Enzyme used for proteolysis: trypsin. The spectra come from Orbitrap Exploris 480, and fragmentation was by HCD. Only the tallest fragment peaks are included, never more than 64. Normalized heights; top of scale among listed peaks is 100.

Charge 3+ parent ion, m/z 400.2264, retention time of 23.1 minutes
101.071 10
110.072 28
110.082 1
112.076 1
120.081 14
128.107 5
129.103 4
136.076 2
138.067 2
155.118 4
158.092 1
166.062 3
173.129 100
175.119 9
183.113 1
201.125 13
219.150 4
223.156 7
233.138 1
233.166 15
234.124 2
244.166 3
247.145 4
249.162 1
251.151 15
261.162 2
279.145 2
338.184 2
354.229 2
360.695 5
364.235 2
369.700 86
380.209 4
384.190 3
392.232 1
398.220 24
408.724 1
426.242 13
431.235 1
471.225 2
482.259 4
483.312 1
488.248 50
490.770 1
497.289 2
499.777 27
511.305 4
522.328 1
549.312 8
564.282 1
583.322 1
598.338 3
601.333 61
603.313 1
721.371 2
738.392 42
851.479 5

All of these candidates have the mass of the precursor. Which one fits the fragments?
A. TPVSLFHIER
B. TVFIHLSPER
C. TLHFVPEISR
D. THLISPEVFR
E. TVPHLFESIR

Best fit: B
Matching the b and y ions to the spectrum gives 2 for A, 11 for B, 4 for C, 2 for D and 4 for E.

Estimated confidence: firm
Peak assignments:
110.072	imm H
120.081	imm F
158.092	y1-NH3
173.129	a2
175.119	y1
183.113	b2-H2O
201.125	b2
219.150	VF-CO internal
223.156	IH-CO internal
233.166	FI-CO internal
247.145	VF internal
251.151	IH internal
261.162	FI internal
338.184	HLS internal
360.695	y6-H2O++
364.235	IHL internal
369.700	y6++
384.190	y3-NH3
398.220	FIH internal
426.242	y7++
471.225	y4-NH3
488.248	y4
490.770	y8-H2O++
497.289	VFIH internal
499.777	y8++
511.305	FIHL internal
549.312	y9++
583.322	y5-H2O
598.338	b5
601.333	y5
721.371	y6-NH3
738.392	y6
851.479	y7